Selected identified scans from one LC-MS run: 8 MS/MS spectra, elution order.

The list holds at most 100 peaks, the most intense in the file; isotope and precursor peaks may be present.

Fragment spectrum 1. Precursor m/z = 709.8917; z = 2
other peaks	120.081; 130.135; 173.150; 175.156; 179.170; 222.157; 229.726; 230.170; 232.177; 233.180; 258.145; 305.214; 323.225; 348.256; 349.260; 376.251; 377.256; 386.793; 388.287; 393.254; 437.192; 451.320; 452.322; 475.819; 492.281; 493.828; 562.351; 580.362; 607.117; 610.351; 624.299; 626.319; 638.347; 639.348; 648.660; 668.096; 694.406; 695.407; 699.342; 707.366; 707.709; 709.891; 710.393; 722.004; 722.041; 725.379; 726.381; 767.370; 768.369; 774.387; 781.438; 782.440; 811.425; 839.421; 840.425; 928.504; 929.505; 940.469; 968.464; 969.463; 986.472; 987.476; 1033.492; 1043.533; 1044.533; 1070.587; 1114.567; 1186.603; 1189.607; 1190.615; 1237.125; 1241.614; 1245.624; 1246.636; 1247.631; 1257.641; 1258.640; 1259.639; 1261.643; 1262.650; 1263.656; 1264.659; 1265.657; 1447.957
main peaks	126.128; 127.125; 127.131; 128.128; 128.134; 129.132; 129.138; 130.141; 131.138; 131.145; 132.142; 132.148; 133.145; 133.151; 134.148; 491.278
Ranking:
- (+304.21)-ADFSNEK(+304.21) (0.99)
Modifications: a TMTpro tag on the N-terminus and a TMTpro tag on K7
Chemical formula: C50[13C]14H101N11[15N]4O20
Taxon: Rattus norvegicus
Peak labels: 120.081 imm. F, 126.128 reporter ion, 127.125 reporter ion, 127.131 reporter ion, 128.128 reporter ion, 128.134 reporter ion, 129.132 reporter ion, 129.138 reporter ion, 130.135 reporter ion, 130.141 reporter ion, 131.138 reporter ion, 131.145 reporter ion, 132.142 reporter ion, 132.148 reporter ion, 133.145 reporter ion, 133.151 reporter ion, 134.148 reporter ion, 305.214 intact tag, 348.256 a1, 349.260 a1 iso1, 376.251 b1, 377.256 b1 iso1, 451.320 y1, 452.322 y1 iso1, 491.278 b2, 492.281 b2 iso1, 562.351 y2-H2O, 580.362 y2, 610.351 a3, 638.347 b3, 639.348 b3 iso1, 694.406 y3, 695.407 y3 iso1, 707.366 b4-H2O, 709.891 parent++, 710.393 parent++ iso1, 725.379 b4, 726.381 b4 iso1, 781.438 y4, 782.440 y4 iso1, 811.425 a5, 839.421 b5, 840.425 b5 iso1, 928.504 y5, 929.505 y5 iso1, 940.469 a6, 968.464 b6, 969.463 b6 iso1, 1043.533 y6, 1044.533 y6 iso1

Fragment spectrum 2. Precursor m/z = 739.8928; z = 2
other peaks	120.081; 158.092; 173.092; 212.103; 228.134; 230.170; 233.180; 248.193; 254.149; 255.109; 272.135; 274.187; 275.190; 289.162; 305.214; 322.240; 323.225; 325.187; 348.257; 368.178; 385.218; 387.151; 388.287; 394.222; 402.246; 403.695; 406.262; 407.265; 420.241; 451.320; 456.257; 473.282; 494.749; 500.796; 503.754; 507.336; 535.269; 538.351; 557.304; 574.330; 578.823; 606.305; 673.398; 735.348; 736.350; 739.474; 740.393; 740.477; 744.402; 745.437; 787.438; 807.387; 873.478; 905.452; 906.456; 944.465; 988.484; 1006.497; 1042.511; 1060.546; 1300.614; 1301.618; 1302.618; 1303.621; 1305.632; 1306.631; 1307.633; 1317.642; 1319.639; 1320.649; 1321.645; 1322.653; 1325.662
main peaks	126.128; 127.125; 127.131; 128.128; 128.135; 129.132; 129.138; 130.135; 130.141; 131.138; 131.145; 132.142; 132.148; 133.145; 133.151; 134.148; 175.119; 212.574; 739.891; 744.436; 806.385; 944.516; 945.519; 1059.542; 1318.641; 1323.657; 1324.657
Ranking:
- (+304.21)-DDAEAVTALNR (0.99)
Modifications: a TMTpro tag on the N-terminus
Chemical formula: C55[13C]7H104N16[15N]2O23
Peak labels: 126.128 reporter ion, 127.125 reporter ion, 127.131 reporter ion, 128.128 reporter ion, 128.135 reporter ion, 129.132 reporter ion, 129.138 reporter ion, 130.135 reporter ion, 130.141 reporter ion, 131.138 reporter ion, 131.145 reporter ion, 132.142 reporter ion, 132.148 reporter ion, 133.145 reporter ion, 133.151 reporter ion, 134.148 reporter ion, 158.092 y1-NH3, 173.092 TA internal, 175.119 y1, 228.134 LN internal, 272.135 y2-NH3, 289.162 y2, 305.214 intact tag, 385.218 y3-NH3, 387.151 DAEA internal, 402.246 y3, 420.241 b1, 456.257 y4-NH3, 473.282 y4, 535.269 b2, 557.304 y5-NH3, 574.330 y5, 606.305 b3, 673.398 y6, 735.348 b4, 736.350 b4 iso1, 739.891 parent++, 740.393 parent++ iso1, 744.436 y7, 745.437 y7 iso1, 806.385 b5, 807.387 b5 iso1, 873.478 y8, 905.452 b6, 906.456 b6 iso1, 944.516 y9, 945.519 y9 iso1, 988.484 b7-H2O, 1006.497 b7, 1042.511 y10-NH3, 1059.542 y10, 1060.546 y10 iso1

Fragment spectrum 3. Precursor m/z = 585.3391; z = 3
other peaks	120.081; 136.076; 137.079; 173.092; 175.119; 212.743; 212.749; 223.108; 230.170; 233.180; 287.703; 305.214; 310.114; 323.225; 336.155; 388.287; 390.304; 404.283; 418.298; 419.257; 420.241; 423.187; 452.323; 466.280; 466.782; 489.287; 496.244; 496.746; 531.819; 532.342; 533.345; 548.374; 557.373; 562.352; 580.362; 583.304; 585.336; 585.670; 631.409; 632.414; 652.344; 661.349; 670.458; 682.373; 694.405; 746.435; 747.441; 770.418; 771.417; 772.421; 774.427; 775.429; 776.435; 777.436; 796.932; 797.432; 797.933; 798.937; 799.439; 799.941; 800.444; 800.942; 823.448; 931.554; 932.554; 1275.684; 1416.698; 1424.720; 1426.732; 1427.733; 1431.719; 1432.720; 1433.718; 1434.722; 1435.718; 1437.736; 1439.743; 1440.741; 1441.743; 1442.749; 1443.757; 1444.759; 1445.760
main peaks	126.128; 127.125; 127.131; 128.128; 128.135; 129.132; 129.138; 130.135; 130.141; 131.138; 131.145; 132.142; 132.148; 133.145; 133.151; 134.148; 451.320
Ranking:
- (+304.21)-LRLEDENEK(+304.21) (0.99)
Modifications: a TMTpro tag on the N-terminus and a TMTpro tag on K9
Chemical formula: C63[13C]14H130N16[15N]4O25
Taxon: Rattus norvegicus
Peak labels: 126.128 reporter ion, 127.125 reporter ion, 127.131 reporter ion, 128.128 reporter ion, 128.135 reporter ion, 129.132 reporter ion, 129.138 reporter ion, 130.135 reporter ion, 130.141 reporter ion, 131.138 reporter ion, 131.145 reporter ion, 132.142 reporter ion, 132.148 reporter ion, 133.145 reporter ion, 133.151 reporter ion, 134.148 reporter ion, 287.703 b2++, 305.214 intact tag, 390.304 a1, 418.298 b1, 451.320 y1, 452.323 y1 iso1, 466.280 b5++, 466.782 b5++ iso1, 557.373 b2-NH3, 562.352 y2-H2O, 580.362 y2, 585.336 parent+++, 585.670 parent+++ iso1, 652.344 b8++, 670.458 b3-NH3, 694.405 y3, 823.448 y4, 931.554 b5, 932.554 b5 iso1

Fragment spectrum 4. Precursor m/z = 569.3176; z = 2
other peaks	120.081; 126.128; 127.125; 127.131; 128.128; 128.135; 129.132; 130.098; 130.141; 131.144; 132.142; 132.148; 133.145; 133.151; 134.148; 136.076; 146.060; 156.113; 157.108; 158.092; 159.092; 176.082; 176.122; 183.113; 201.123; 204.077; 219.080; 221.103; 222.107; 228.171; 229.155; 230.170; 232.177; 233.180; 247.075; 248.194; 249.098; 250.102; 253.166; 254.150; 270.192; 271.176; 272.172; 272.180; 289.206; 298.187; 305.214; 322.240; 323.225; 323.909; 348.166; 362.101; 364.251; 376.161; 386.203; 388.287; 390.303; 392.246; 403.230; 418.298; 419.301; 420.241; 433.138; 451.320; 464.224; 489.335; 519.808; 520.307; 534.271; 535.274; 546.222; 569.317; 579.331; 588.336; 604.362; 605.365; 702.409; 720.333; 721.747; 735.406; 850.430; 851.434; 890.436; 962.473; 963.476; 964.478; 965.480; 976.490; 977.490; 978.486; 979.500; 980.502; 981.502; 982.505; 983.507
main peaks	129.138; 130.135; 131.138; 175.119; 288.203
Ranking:
- (+304.21)-LADMDLR (0.99)
Modifications: a TMTpro tag on the N-terminus
Chemical formula: C42[13C]7H85N11[15N]2O15S
Taxon: Rattus norvegicus
Peak labels: 126.128 reporter ion, 127.125 reporter ion, 127.131 reporter ion, 128.128 reporter ion, 128.135 reporter ion, 129.132 reporter ion, 129.138 reporter ion, 130.135 reporter ion, 130.141 reporter ion, 131.138 reporter ion, 131.144 reporter ion, 132.142 reporter ion, 132.148 reporter ion, 133.145 reporter ion, 133.151 reporter ion, 134.148 reporter ion, 157.108 y1-H2O, 158.092 y1-NH3, 175.119 y1, 176.122 y1 iso1, 219.080 DM-CO internal, 247.075 DM internal, 270.192 y2-H2O, 271.176 y2-NH3, 272.180 y2-NH3 iso1, 288.203 y2, 289.206 y2 iso1, 305.214 intact tag, 362.101 DMD internal, 386.203 y3-NH3, 390.303 a1, 403.230 y3, 418.298 b1, 419.301 b1 iso1, 433.138 ADMD internal, 489.335 b2, 534.271 y4, 535.274 y4 iso1, 569.317 parent++, 604.362 b3, 605.365 b3 iso1, 720.333 y6, 735.406 b4, 850.430 b5, 851.434 b5 iso1

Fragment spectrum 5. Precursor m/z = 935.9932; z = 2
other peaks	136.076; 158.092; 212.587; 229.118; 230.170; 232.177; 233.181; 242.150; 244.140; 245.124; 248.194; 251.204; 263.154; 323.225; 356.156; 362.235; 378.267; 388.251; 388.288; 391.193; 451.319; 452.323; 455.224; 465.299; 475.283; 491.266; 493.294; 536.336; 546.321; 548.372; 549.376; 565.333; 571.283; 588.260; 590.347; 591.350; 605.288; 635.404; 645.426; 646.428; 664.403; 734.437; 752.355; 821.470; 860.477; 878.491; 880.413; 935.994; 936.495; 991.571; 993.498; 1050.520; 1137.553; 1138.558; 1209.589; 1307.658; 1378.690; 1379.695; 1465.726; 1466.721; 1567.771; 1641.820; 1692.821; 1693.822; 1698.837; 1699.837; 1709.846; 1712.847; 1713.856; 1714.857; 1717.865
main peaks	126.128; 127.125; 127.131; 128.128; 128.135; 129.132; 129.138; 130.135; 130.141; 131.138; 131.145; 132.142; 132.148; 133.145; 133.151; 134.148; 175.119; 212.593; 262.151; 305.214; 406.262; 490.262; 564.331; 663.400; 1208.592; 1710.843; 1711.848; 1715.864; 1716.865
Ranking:
- (+304.21)-TSAVASGLQFDVESR (0.99)
Modifications: a TMTpro tag on the N-terminus
Chemical formula: C74[13C]7H132N20[15N]2O28
Taxon: Rattus norvegicus
Peak labels: 126.128 reporter ion, 127.125 reporter ion, 127.131 reporter ion, 128.128 reporter ion, 128.135 reporter ion, 129.132 reporter ion, 129.138 reporter ion, 130.135 reporter ion, 130.141 reporter ion, 131.138 reporter ion, 131.145 reporter ion, 132.142 reporter ion, 132.148 reporter ion, 133.145 reporter ion, 133.151 reporter ion, 134.148 reporter ion, 158.092 y1-NH3, 175.119 y1, 229.118 VE internal, 242.150 LQ internal, 244.140 y2-H2O, 245.124 y2-NH3, 262.151 y2, 263.154 y2 iso1, 305.214 intact tag, 378.267 a1, 391.193 y3, 406.262 b1, 465.299 a2, 475.283 b2-H2O, 490.262 y4, 491.266 y4 iso1, 493.294 b2, 536.336 a3, 546.321 b3-H2O, 564.331 b3, 565.333 b3 iso1, 588.260 y5-NH3, 605.288 y5, 635.404 a4, 663.400 b4, 664.403 b4 iso1, 734.437 b5, 752.355 y6, 821.470 b6, 860.477 b7-H2O, 878.491 b7, 880.413 y7, 935.994 parent++, 936.495 parent++ iso1, 991.571 b8, 993.498 y8, 1050.520 y9, 1137.553 y10, 1138.558 y10 iso1, 1208.592 y11, 1209.589 y11 iso1, 1307.658 y12, 1378.690 y13, 1379.695 y13 iso1, 1465.726 y14, 1466.721 y14 iso1

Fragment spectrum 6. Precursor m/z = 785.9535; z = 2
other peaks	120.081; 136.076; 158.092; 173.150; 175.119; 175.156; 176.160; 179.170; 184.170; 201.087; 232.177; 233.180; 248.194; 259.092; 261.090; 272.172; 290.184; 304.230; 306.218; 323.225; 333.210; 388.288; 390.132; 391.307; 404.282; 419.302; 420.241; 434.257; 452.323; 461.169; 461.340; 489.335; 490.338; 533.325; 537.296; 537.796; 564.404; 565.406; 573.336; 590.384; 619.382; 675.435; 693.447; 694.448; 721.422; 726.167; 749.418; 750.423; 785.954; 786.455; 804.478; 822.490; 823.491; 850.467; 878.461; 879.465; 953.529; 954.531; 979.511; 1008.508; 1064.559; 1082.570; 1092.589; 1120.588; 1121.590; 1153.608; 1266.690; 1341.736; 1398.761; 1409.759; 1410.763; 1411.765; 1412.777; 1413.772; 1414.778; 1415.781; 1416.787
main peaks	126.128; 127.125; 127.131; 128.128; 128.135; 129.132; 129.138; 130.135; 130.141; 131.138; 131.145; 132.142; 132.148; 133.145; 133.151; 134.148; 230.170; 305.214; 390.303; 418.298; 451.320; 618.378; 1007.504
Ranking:
- (+304.21)-LAEMEEIK(+304.21) (0.99)
Modifications: a TMTpro tag on the N-terminus and a TMTpro tag on K8
Chemical formula: C57[13C]14H121N11[15N]4O21S
Taxon: Rattus norvegicus
Peak labels: 126.128 reporter ion, 127.125 reporter ion, 127.131 reporter ion, 128.128 reporter ion, 128.135 reporter ion, 129.132 reporter ion, 129.138 reporter ion, 130.135 reporter ion, 130.141 reporter ion, 131.138 reporter ion, 131.145 reporter ion, 132.142 reporter ion, 132.148 reporter ion, 133.145 reporter ion, 133.151 reporter ion, 134.148 reporter ion, 201.087 AE internal, 259.092 EE internal, 261.090 EM internal, 305.214 intact tag, 306.218 intact tag iso1, 390.132 EME internal, 390.303 a1, 391.307 a1 iso1, 418.298 b1, 419.302 b1 iso1, 451.320 y1, 452.323 y1 iso1, 461.169 AEME internal, 461.340 a2, 489.335 b2, 490.338 b2 iso1, 564.404 y2, 565.406 y2 iso1, 590.384 a3, 618.378 b3, 619.382 b3 iso1, 675.435 y3-H2O, 693.447 y3, 694.448 y3 iso1, 721.422 a4, 749.418 b4, 750.423 b4 iso1, 785.954 parent++, 786.455 parent++ iso1, 804.478 y4-H2O, 822.490 y4, 823.491 y4 iso1, 850.467 a5, 878.461 b5, 879.465 b5 iso1, 953.529 y5, 954.531 y5 iso1, 979.511 a6, 1007.504 b6, 1008.508 b6 iso1, 1064.559 y6-H2O, 1082.570 y6, 1092.589 a7, 1120.588 b7, 1121.590 b7 iso1, 1153.608 y7

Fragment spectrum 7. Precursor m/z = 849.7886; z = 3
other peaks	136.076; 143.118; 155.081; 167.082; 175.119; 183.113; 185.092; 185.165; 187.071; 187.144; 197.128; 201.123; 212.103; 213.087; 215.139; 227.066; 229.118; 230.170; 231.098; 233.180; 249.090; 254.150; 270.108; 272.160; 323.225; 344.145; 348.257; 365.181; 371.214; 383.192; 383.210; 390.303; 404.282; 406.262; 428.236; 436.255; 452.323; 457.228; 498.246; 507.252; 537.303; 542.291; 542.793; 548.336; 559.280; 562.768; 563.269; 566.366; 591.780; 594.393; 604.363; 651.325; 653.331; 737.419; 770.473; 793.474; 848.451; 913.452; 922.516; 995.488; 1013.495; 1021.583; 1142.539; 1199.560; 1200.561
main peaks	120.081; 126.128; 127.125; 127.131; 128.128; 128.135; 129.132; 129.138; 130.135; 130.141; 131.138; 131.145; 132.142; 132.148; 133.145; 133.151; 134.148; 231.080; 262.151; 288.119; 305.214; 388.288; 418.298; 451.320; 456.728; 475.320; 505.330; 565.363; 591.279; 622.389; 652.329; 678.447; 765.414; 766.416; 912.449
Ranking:
- (+304.21)-MTDIM(+15.99)TEGITIVEDINK(+304.21) (0.99)
Modifications: a TMTpro tag on the N-terminus, oxidation on M5 and a TMTpro tag on K17
Chemical formula: C97[13C]14H189N21[15N]4O37S2
Taxon: Rattus norvegicus
Peak labels: 126.128 reporter ion, 127.125 reporter ion, 127.131 reporter ion, 128.128 reporter ion, 128.135 reporter ion, 129.132 reporter ion, 129.138 reporter ion, 130.135 reporter ion, 130.141 reporter ion, 131.138 reporter ion, 131.145 reporter ion, 132.142 reporter ion, 132.148 reporter ion, 133.145 reporter ion, 133.151 reporter ion, 134.148 reporter ion, 254.150 GIT-H2O internal, 270.108 TEG-H2O internal, 272.160 GIT internal, 288.119 TEG internal, 305.214 intact tag, 344.145 VED internal, 436.255 b1, 451.320 y1, 452.323 y1 iso1, 457.228 IVED internal, 537.303 b2, 548.336 y2-NH3, 565.363 y2, 566.366 y2 iso1, 652.329 b3, 653.331 b3 iso1, 678.447 y3, 737.419 a4, 765.414 b4, 766.416 b4 iso1, 793.474 y4, 848.451 b5-CH4SO, 912.449 b5, 913.452 b5 iso1, 922.516 y5, 995.488 b6-H2O, 1013.495 b6, 1021.583 y6, 1142.539 b7, 1199.560 b8, 1200.561 b8 iso1

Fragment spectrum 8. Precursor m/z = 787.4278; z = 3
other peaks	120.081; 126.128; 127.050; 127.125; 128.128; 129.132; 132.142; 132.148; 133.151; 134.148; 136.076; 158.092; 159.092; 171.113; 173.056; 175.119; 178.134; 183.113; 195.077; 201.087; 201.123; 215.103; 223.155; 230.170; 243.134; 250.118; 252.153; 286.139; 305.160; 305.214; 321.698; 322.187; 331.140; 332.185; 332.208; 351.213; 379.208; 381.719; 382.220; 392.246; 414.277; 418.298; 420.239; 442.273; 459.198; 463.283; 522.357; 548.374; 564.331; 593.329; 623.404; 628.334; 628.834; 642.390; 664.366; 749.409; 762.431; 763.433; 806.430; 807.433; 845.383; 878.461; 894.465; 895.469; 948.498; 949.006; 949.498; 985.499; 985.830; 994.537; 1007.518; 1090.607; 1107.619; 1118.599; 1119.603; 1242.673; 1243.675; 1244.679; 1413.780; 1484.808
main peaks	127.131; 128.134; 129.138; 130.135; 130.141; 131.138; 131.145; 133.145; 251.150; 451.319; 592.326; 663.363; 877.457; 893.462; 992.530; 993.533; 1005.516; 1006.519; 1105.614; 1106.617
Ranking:
- (+304.21)-SAEAVDAGIHLVSGWQIFR (0.99)
Modifications: a TMTpro tag on the N-terminus
Chemical formula: C101[13C]7H167N27[15N]2O30
Peak labels: 120.081 imm. F, 126.128 reporter ion, 127.125 reporter ion, 127.131 reporter ion, 128.128 reporter ion, 128.134 reporter ion, 129.132 reporter ion, 129.138 reporter ion, 130.135 reporter ion, 130.141 reporter ion, 131.138 reporter ion, 131.145 reporter ion, 132.142 reporter ion, 132.148 reporter ion, 133.145 reporter ion, 133.151 reporter ion, 134.148 reporter ion, 158.092 y1-NH3, 159.092 imm. W, 171.113 AV internal, 175.119 y1, 201.087 AE internal, 215.103 VD internal, 223.155 IH-CO internal, 251.150 IH internal, 252.153 IH internal iso1, 286.139 AVD internal, 305.160 y2-NH3, 305.214 intact tag, 322.187 y2, 331.140 SGW internal, 379.208 AGIH internal, 392.246 b1, 459.198 SGWQ internal, 463.283 b2, 564.331 a3, 592.326 b3, 593.329 b3 iso1, 628.334 b10++, 628.834 b10++ iso1, 663.363 b4, 664.366 b4 iso1, 749.409 y5, 762.431 b5, 763.433 b5 iso1, 806.430 y6, 807.433 y6 iso1, 877.457 b6, 878.461 b6 iso1, 893.462 y7, 894.465 y7 iso1, 895.469 y7 iso2, 948.498 b7, 949.498 b7 iso1, 992.530 y8, 993.533 y8 iso1, 994.537 y8 iso2, 1005.516 b8, 1006.519 b8 iso1, 1007.518 b8 iso2, 1090.607 a9, 1105.614 y9, 1106.617 y9 iso1, 1107.619 y9 iso2, 1118.599 b9, 1119.603 b9 iso1, 1242.673 y10, 1243.675 y10 iso1, 1244.679 y10 iso2

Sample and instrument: Species: Rattus norvegicus. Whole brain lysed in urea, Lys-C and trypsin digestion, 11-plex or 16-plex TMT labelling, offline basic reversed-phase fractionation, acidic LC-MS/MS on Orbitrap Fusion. Sample details: material: whole brain. Proteins were proteolysed with trypsin. Instrument: Orbitrap Fusion (fragmentation by HCD).